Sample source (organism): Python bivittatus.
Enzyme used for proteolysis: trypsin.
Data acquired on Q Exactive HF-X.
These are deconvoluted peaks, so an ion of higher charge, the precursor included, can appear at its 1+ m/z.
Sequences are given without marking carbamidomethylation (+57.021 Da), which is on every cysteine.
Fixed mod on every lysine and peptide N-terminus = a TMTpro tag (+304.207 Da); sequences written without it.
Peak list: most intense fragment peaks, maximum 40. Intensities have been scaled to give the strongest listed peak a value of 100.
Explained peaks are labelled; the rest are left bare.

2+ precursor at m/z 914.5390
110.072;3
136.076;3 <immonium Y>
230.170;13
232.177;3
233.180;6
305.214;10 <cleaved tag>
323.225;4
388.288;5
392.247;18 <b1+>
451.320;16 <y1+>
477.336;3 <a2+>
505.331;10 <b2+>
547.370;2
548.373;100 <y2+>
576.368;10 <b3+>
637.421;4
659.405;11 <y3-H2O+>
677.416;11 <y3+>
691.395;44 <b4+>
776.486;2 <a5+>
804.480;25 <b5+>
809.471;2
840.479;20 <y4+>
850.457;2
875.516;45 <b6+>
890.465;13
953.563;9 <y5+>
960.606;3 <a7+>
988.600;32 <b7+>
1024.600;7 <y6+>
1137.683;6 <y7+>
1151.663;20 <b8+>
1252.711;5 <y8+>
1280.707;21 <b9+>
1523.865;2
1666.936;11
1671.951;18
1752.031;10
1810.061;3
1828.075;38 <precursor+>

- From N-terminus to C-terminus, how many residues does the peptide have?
  Residues: 11.

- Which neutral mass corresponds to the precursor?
  From (m/z − 1.00728) × 2 we get 1827.063 Da.

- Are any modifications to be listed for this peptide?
  No modification to report.

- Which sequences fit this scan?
  SLADLAIYEPK
Conf.: 0.99